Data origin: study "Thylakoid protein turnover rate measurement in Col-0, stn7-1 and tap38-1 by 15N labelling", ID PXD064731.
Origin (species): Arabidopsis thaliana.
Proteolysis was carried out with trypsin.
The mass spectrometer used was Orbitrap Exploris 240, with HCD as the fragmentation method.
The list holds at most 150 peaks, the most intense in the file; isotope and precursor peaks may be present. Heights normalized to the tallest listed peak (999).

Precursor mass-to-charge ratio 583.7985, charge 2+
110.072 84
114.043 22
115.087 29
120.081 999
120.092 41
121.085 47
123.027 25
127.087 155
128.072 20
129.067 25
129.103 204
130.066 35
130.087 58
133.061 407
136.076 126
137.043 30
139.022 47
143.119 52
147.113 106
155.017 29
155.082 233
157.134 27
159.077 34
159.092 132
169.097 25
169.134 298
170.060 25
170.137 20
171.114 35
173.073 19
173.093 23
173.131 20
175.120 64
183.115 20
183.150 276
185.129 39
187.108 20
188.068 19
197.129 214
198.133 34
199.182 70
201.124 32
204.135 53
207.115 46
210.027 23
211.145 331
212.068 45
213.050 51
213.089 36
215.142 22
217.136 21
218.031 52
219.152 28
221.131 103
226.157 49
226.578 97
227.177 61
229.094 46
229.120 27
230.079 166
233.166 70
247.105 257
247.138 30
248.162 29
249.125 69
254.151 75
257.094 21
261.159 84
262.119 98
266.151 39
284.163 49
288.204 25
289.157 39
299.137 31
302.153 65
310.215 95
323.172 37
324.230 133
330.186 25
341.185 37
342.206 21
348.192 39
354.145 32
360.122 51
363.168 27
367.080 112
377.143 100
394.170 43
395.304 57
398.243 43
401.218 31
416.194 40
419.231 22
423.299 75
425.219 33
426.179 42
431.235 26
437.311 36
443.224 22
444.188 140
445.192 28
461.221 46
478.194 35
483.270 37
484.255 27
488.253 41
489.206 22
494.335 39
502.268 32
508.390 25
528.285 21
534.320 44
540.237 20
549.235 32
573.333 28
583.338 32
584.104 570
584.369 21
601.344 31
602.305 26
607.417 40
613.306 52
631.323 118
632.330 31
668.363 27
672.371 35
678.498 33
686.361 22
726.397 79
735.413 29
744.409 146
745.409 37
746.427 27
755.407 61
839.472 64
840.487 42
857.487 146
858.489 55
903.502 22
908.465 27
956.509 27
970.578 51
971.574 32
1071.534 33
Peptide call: GPVSFLATFNN - 99%
Molecular formula: C54H79N13O16 | Explained intensity: 30% | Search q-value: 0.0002 | From protein: Chlorophyll a-b binding protein CP29.3, chloroplastic (LHCB4.3, Q9S7W1) | Taxon: Arabidopsis thaliana | Stretches of unproven order: G1-P2
Peaks accounted for: 133.061 [y1+], 247.105 [y2+], 394.170 [y3+], 155.082 [b2+], 254.151 [b3+], 341.185 [b4+], 488.253 [b5+], 601.344 [b6+], 672.371 [b7+], 229.094 [y2-H2O+], 230.079 [y2-NH3+], 377.143 [y3-NH3+], 478.194 [y4-NH3+], 549.235 [y5-NH3+], 323.172 [b4-H2O+], 755.407 [b8-H2O+], 127.087 [a2+], 226.157 [a3+], 266.151 [PVS-H2O internal], 284.163 [PVS internal], 348.192 [SFL internal], 363.168 [TFN internal], 419.231 [SFLA internal], 120.081 [immonium F], 121.085 [immonium F isotope]